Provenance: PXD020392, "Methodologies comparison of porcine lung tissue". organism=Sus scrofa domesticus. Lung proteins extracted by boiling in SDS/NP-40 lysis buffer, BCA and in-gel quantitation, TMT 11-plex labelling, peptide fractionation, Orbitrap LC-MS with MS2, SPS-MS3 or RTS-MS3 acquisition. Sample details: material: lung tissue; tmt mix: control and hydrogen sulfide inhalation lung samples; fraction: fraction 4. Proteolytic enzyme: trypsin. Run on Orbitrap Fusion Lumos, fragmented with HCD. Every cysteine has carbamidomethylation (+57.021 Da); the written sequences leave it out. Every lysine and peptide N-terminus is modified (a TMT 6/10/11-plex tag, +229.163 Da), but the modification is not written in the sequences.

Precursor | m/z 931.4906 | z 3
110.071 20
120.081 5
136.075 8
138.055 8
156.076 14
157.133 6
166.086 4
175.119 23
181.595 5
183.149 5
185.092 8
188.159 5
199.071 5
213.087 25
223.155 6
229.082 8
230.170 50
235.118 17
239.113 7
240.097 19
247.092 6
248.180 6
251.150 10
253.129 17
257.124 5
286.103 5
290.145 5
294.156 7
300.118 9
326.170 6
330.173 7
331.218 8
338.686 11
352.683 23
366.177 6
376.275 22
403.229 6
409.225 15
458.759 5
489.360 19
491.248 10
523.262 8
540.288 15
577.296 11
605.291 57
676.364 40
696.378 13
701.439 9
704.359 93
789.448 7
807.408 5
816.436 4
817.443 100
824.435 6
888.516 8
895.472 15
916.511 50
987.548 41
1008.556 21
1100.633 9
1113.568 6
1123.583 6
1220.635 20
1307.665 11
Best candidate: TCNVLVALEQQSPDIAQGVHLDR
Estimated probability: 99%
Modifications: only the fixed ones
Calculated mass: 2791.4490 Da
Precursor error: +0.4 ppm
Intensity explained: 73%
Bonds covered: 19 of 22
Observed mass: 2791.450 Da
Order not fixed by the main ion series: E9-Q11, G18-V19
Identified fragments: Imm-H at 110.071 | y1 at 175.119 | internal SP at 185.092 | internal PD at 213.087 | internal HL-28 at 223.155 | intact tag at 230.170 | internal HL at 251.150 | internal QQ at 257.124 | y2 at 290.145 | internal GVH at 294.156 | internal SPD at 300.118 | internal PDI at 326.170 | b1 at 331.218 | internal HLD at 366.177 | y3 at 403.229 | b2 at 491.248 | y4-17 at 523.262 | y4 at 540.288 | a3 at 577.296 | b3 at 605.291 | a4 at 676.364 | y6 at 696.378 | b4 at 704.359 | a5 at 789.448 | y7-17 at 807.408 | b5 at 817.443 | y7 at 824.435 | a6 at 888.516 | y8 at 895.472 | b6 at 916.511 | b7 at 987.548 | y9 at 1008.556 | b8 at 1100.633 | y10 at 1123.583 | y11 at 1220.635 | y12 at 1307.665